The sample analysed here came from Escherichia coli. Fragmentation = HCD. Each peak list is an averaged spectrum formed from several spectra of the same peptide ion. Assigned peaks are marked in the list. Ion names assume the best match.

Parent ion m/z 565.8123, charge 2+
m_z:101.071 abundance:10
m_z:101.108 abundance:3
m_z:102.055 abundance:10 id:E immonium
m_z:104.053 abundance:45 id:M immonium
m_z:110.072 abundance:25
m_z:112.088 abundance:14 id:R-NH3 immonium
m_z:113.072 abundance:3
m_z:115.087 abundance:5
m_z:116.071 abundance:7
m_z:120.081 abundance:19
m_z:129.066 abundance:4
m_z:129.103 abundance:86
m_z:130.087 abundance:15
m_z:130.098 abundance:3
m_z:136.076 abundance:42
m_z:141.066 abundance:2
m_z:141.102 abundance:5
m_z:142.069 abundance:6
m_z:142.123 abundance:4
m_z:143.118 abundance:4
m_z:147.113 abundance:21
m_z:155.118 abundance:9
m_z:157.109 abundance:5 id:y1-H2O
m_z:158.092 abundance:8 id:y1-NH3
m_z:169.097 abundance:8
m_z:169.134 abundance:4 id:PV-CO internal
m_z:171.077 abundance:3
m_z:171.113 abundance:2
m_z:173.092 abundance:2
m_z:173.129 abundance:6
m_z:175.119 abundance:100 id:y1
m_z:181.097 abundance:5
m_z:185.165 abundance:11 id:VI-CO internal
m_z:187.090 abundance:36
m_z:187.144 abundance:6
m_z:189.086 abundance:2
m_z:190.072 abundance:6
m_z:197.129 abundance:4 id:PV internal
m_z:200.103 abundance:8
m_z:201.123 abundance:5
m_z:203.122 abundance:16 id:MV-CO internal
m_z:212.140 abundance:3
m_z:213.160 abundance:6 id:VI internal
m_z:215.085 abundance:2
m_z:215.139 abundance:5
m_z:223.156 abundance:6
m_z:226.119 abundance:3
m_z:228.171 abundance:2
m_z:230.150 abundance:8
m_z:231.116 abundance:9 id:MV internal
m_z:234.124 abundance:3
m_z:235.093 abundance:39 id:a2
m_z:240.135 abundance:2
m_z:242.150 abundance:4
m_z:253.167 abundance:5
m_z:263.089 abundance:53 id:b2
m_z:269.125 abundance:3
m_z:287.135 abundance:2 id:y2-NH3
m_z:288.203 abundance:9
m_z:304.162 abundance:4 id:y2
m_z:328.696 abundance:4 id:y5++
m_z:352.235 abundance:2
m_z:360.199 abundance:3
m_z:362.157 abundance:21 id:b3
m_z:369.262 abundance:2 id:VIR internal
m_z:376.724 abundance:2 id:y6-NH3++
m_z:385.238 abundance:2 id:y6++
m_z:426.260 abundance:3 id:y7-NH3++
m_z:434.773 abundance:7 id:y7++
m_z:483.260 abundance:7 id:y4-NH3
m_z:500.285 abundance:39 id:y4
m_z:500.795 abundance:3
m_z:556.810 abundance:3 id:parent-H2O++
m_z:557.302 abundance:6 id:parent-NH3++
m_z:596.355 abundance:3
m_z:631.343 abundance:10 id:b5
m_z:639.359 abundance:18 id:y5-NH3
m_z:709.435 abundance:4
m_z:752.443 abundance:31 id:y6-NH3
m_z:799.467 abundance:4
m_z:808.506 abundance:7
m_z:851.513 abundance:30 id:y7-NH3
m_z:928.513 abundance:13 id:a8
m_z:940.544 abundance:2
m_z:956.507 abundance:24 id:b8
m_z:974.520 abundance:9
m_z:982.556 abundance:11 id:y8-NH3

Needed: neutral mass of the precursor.
The neutral mass is 1129.610 Da, from (m/z − 1.00728) × 2.

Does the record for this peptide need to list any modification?
No modifications to list.

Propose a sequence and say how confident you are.
MMVIRPVER
Match confidence: 99%